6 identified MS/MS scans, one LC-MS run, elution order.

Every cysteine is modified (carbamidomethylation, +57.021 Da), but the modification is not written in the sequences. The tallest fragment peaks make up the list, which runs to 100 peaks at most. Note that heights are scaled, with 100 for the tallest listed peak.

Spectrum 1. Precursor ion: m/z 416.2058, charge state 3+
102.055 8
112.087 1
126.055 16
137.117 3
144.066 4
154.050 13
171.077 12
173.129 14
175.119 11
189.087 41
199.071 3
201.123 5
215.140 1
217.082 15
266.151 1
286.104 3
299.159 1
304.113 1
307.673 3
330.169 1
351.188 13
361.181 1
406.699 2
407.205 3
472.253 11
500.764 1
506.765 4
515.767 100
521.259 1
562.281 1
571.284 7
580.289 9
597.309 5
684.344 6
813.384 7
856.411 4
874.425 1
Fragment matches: 102.055 [E immonium]; 112.087 [R-NH3 immonium]; 173.129 [internal SL-CO]; 175.119 [y1]; 189.087 [a2]; 199.071 [b2-H2O]; 201.123 [internal SL]; 217.082 [b2]; 286.104 [b3-H2O]; 299.159 [y5-NH3^2]; 304.113 [b3]; 307.673 [y5^2]; 330.169 [internal ESL]; 351.188 [y6^2]; 361.181 [y3]; 472.253 [y8^2]; 506.765 [y9-H2O^2]; 515.767 [y9^2]; 571.284 [y10-H2O^2]; 580.289 [y10^2]; 597.309 [y5-NH3]; 684.344 [y6-NH3]; 813.384 [y7-NH3]
Best match: SESLESPRGER
Confidence in the match: secure
Not ruled out: none close
Molecular formula: C49H83N17O21
Protein match: Rho guanine nucleotide exchange factor 2 (ARHGEF2, Q92974)
Location: 643-653
Order not shown by the fragments: L4-E5, P7-R8, G9-E10

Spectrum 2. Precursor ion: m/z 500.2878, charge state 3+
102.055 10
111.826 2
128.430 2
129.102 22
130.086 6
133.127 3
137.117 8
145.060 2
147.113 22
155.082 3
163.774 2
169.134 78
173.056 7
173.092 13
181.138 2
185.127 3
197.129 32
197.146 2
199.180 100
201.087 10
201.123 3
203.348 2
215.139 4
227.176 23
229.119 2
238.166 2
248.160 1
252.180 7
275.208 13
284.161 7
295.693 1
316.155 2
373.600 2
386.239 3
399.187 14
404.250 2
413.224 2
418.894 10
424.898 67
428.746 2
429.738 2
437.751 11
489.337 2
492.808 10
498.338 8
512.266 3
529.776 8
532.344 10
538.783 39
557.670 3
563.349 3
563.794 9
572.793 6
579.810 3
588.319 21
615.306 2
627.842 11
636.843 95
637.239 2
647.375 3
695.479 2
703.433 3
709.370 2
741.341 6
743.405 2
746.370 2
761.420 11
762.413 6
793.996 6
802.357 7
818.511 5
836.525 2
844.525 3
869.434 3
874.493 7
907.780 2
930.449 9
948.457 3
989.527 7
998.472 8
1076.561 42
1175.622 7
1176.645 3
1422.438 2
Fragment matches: 102.055 [E immonium]; 129.102 [y1-H2O]; 130.086 [y1-NH3]; 147.113 [y1]; 169.134 [internal PV-CO]; 197.129 [internal PV]; 199.180 [a2]; 201.123 [internal DI-CO]; 227.176 [b2]; 229.119 [internal DI]; 275.208 [y2]; 284.161 [internal PVS]; 386.239 [y3-H2O]; 399.187 [internal PVSD]; 404.250 [y3]; 424.898 [y11^3]; 428.746 [y7-H2O^2]; 437.751 [y7^2]; 529.776 [y9-H2O^2]; 532.344 [y4]; 538.783 [y9^2]; 579.810 [y10-NH3^2]; 588.319 [y10^2]; 627.842 [y11-H2O^2]; 636.843 [y11^2]; 647.375 [y5]; 743.405 [y6-H2O]; 761.420 [y6]; 874.493 [y7]; 989.527 [y8]; 1076.561 [y9]; 1175.622 [y10]
Best match: LIPVSDINDKEKK
Confidence in the match: secure
Not ruled out: none close
Molecular formula: C66H115N17O22
Protein match: Amidophosphoribosyltransferase (PPAT, Q06203)
Location: 211-223
Order not shown by the fragments: none

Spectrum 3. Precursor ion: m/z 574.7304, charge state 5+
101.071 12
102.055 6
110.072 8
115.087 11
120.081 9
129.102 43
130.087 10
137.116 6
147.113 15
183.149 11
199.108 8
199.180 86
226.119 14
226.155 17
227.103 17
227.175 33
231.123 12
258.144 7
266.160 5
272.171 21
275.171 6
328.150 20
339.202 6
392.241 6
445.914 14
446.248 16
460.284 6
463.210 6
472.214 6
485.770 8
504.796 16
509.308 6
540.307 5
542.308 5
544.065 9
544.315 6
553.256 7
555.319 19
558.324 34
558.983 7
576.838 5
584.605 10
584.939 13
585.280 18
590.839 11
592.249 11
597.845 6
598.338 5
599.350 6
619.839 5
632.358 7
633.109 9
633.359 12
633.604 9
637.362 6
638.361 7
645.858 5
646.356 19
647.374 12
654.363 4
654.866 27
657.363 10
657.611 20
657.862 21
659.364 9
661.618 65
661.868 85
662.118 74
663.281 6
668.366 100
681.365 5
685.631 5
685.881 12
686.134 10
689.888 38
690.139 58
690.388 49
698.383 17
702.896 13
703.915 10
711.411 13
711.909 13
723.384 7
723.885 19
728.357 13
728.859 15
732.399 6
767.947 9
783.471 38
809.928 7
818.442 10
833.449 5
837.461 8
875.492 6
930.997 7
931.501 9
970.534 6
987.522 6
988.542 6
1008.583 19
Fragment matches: 101.071 [Q immonium]; 102.055 [E immonium]; 129.102 [y1-H2O]; 130.087 [y1-NH3]; 147.113 [y1]; 199.180 [a2]; 227.175 [b2]; 258.144 [y2-NH3]; 275.171 [y2]; 328.150 [internal PET]; 339.202 [internal PIQ]; 392.241 [y7^2]; 445.914 [y12^3]; 446.248 [y12^3 iso1]; 504.796 [y9^2]; 509.308 [internal PKPSV]; 555.319 [y10^2]; 558.324 [y5]; 619.839 [y11^2]; 637.362 [internal PKPSVQ]; 647.374 [b12^2]; 659.364 [y12-H2O^2]; 668.366 [y12^2]; 698.383 [b7]; 703.915 [b13^2]; 723.384 [y13-H2O^2]; 723.885 [y13-NH3^2]; 732.399 [y13^2]; 767.947 [b14^2]; 783.471 [y7]; 837.461 [y15^2]; 1008.583 [y9]
Best match: ILNGGKDIKKEPIQPETPQPKPSVQK
Confidence in the match: secure
Not ruled out: none close
Molecular formula: C128H217N35O39
Protein match: DNA primase large subunit (PRIM2, P49643)
Location: 454-479
Order not shown by the fragments: N3-D7, I8-E11, P18-Q19, P20-K21, P22-V24

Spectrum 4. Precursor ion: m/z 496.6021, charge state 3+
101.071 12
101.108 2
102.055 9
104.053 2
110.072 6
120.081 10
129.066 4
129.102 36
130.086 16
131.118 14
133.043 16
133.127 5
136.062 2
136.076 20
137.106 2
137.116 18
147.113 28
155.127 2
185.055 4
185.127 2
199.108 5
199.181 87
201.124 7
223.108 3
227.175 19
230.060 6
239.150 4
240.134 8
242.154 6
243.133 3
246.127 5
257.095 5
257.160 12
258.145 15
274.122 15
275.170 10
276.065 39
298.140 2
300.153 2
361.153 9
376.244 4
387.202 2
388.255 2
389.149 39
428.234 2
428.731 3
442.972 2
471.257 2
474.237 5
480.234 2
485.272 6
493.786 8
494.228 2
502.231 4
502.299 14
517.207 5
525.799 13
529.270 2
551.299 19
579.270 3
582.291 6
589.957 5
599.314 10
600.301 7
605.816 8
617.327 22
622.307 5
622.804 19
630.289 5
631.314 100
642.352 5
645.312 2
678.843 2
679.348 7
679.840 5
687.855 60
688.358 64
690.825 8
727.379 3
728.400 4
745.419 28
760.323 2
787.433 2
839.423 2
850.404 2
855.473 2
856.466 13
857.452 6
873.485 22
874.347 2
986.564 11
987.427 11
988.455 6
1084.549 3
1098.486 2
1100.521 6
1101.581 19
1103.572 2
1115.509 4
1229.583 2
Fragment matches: 101.071 [Q immonium]; 101.108 [K immonium]; 129.102 [y1-H2O]; 130.086 [y1-NH3]; 133.043 [C(cam) immonium]; 147.113 [y1]; 199.181 [a2]; 227.175 [b2]; 246.127 [internal LC-CO]; 257.160 [y2-H2O]; 258.145 [y2-NH3]; 274.122 [internal LC]; 275.170 [y2]; 276.065 [internal CD]; 387.202 [b3]; 388.255 [y3]; 389.149 [internal LCD]; 428.234 [y7-H2O^2]; 428.731 [y7-NH3^2]; 471.257 [internal KDNL]; 474.237 [a4]; 485.272 [y4-NH3]; 493.786 [y8^2]; 502.231 [b4]; 502.299 [y4]; 517.207 [internal CDIQ]; 551.299 [y9^2]; 599.314 [y5-H2O]; 600.301 [y5-NH3]; 617.327 [y5]; 622.307 [y10-H2O^2]; 622.804 [y10-NH3^2]; 631.314 [y10^2]; 678.843 [y11-H2O^2]; 679.348 [y11-NH3^2]; 687.855 [y11^2]; 688.358 [y11^2 iso1]; 728.400 [y6-NH3]; 745.419 [y6]; 855.473 [y7-H2O]; 873.485 [y7]; 986.564 [y8]; 1101.581 [y9]
Best match: ILCDIQKDNLQK
Confidence in the match: secure
Not ruled out: none close
Molecular formula: C63H110N18O21S
Protein match: Kinetochore-associated protein 1 (KNTC1, P50748)
Location: 965-976
Order not shown by the fragments: none

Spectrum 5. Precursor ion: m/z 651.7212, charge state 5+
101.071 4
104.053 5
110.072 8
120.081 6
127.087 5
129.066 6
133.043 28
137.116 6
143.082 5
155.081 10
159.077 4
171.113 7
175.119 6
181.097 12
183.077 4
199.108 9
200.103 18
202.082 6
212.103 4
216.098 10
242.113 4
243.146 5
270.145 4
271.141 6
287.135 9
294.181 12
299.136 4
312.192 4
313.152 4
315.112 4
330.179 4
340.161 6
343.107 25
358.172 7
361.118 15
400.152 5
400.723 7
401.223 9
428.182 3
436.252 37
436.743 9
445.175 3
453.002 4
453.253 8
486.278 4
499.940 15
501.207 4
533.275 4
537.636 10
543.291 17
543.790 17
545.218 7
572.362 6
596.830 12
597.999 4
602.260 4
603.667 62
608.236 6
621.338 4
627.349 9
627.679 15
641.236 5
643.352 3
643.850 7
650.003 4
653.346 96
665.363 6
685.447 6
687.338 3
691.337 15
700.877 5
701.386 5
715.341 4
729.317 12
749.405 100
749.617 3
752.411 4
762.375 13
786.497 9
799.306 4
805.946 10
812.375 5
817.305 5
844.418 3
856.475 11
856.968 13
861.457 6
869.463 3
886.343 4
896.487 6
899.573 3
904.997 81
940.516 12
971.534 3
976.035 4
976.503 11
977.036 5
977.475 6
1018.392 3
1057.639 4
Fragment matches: 101.071 [Q immonium]; 110.072 [H immonium]; 133.043 [C(cam) immonium]; 175.119 [y1]; 183.077 [b2-H2O]; 200.103 [internal GAA]; 216.098 [internal ASG]; 270.145 [internal APT]; 271.141 [internal GAAA]; 287.135 [internal ASGA]; 294.181 [internal PTL-H2O]; 299.136 [internal PNS]; 312.192 [internal PTL]; 343.107 [b3-H2O]; 361.118 [b3]; 499.940 [y13^3]; 537.636 [y14^3]; 596.830 [y10^2]; 603.667 [y16^3]; 627.349 [y17^3]; 627.679 [y17^3 iso1]; 641.236 [b6-H2O]; 665.363 [y11^2]; 700.877 [y12^2]; 749.405 [y13^2]; 799.306 [b8-H2O]; 805.946 [y14^2]; 856.475 [y15^2]; 886.343 [b9-H2O]; 896.487 [y16-NH3^2]; 904.997 [y16^2]; 940.516 [y17^2]; 976.035 [y18^2]; 1018.392 [b10]
Best match: EACPNSSASNASGAAAPTLPAHPSTLTHPQRR
Confidence in the match: probable
Not ruled out: none close
Molecular formula: C134H216N46O47S
Protein match: Tyrosine-protein kinase ZAP-70 (ZAP70, P43403)
Location: 252-283
Order not shown by the fragments: E1-C3, P4-N10, A11-A14, P23-R31

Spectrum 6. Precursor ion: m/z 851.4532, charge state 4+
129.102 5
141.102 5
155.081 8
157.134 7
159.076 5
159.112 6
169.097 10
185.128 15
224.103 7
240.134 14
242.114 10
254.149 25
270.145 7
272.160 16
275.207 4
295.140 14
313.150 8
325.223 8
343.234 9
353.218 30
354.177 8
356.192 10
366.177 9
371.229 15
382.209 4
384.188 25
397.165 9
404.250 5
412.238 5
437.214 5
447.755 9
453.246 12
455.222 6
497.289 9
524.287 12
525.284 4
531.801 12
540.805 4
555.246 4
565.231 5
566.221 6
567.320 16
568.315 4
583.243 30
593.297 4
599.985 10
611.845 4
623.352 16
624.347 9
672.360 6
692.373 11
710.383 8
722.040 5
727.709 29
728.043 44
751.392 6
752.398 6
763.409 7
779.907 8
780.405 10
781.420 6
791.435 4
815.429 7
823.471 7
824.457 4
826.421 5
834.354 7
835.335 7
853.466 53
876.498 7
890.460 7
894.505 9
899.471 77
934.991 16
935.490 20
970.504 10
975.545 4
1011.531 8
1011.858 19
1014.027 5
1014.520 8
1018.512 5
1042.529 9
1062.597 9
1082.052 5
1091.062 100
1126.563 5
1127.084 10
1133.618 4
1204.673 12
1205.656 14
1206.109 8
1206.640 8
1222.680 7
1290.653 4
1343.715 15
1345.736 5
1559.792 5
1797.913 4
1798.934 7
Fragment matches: 129.102 [y1-H2O]; 141.102 [internal PA-CO]; 155.081 [internal PG]; 157.134 [a2]; 159.076 [internal AS]; 169.097 [internal PA]; 185.128 [b2]; 224.103 [internal PGS-H2O]; 240.134 [internal AAP]; 242.114 [internal PGS]; 254.149 [b3-H2O]; 272.160 [b3]; 275.207 [y2]; 313.150 [internal APGS]; 343.234 [a4]; 353.218 [b4-H2O]; 354.177 [internal PAGGA]; 371.229 [b4]; 384.188 [internal PGSAA]; 404.250 [y3]; 453.246 [internal PAGGAV]; 455.222 [internal PAAGSA]; 599.985 [y18^3]; 672.360 [y12^2]; 727.709 [y23^3]; 728.043 [y23^3 iso1]; 751.392 [y14^2]; 779.907 [y15^2]; 780.405 [y15^2 iso1]; 815.429 [y16^2]; 823.471 [b10]; 876.498 [b11-H2O]; 890.460 [y18-H2O^2]; 894.505 [b11]; 899.471 [y18^2]; 934.991 [y19^2]; 935.490 [y19^2 iso1]; 970.504 [y20^2]; 1011.531 [y34^3]; 1011.858 [y34^3 iso1]; 1014.027 [y21^2]; 1014.520 [y21^2 iso1]; 1042.529 [y22^2]; 1062.597 [b13-H2O]; 1082.052 [y23-H2O^2]; 1091.062 [y23^2]; 1126.563 [y24^2]; 1133.618 [b14-H2O]; 1204.673 [b15-H2O]; 1222.680 [b15]; 1290.653 [y28^2]; 1343.715 [y12]; 1797.913 [y18]
Best match: LASVPAGGAVAVSAAPGSAAPAAGSAPAAAEEKKDEKK
Confidence in the match: probable
Not ruled out: none close
Molecular formula: C146H244N42O51
Protein match: Large ribosomal subunit protein P2 (RPLP2, P05387)
Location: 62-99
Order not shown by the fragments: L1-A2, P5-V10, V12-A14, P21-A22, S25-A26, P27-D35

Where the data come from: The sample derives from Homo sapiens. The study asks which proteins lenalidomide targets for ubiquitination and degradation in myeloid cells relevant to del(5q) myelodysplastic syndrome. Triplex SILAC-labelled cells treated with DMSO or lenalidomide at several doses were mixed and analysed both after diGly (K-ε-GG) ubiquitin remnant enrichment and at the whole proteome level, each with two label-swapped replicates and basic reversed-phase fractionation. Sample conditions: extract: whole proteome; method: triplex SILAC (light/medium/heavy), basic reversed-phase fractionation, Q Exactive; silac mix: light DMSO, medium lenalidomide 1 uM, heavy lenalidomide 10 uM; fraction: 04. The peptides come from proteins digested with trypsin. Method used for fragmentation: HCD.